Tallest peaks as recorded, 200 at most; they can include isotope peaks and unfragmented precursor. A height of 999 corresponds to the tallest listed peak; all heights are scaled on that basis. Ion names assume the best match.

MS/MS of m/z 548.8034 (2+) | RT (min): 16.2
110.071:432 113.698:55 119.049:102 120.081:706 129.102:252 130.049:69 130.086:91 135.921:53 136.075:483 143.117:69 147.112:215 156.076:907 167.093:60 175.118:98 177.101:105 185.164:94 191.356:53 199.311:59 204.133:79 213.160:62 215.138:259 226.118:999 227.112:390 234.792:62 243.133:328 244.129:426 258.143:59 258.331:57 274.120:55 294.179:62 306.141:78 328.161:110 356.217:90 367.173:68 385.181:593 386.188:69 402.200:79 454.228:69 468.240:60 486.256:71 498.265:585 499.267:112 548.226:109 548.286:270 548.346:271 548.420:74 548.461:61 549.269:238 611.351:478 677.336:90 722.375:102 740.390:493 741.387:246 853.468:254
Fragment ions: {"156.08": "y1", "227.11": "y2", "328.16": "y3", "385.18": "y4", "498.27": "y5", "611.35": "y6", "740.39": "y7", "853.47": "y8", "244.13": "b3", "486.26": "b5", "367.17": "y4-H2O", "722.38": "y7-H2O", "226.12": "b3-H2O", "468.24": "b5-H2O", "185.16": "int. VL-CO", "213.16": "int. VL", "215.14": "int. LE-CO", "243.13": "int. LE", "356.22": "int. LEI", "110.07": "imm. H", "386.19": "y4 isotope", "499.27": "y5 isotope", "741.39": "y7 isotope"}
Likeliest peptide: GSVLEILGTAH 0.99
Modifications: none | Matched intensity: 63% | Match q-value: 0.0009 | Protein: Large ribosomal subunit protein uL11 (rpl12, Q54J50) | Peptide ends: one end was not made by the enzyme | Order taken from the database: G1-V3

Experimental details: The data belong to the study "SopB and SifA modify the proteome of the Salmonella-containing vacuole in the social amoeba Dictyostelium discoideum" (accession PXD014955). Species in the dataset: Dictyostelium discoideum and Salmonella enterica subsp. enterica serovar Typhimurium str. 14028S. The sample: fraction: gel slice 7. Peptides were produced with trypsin as the protease. Data were collected with HCD fragmentation on Q Exactive.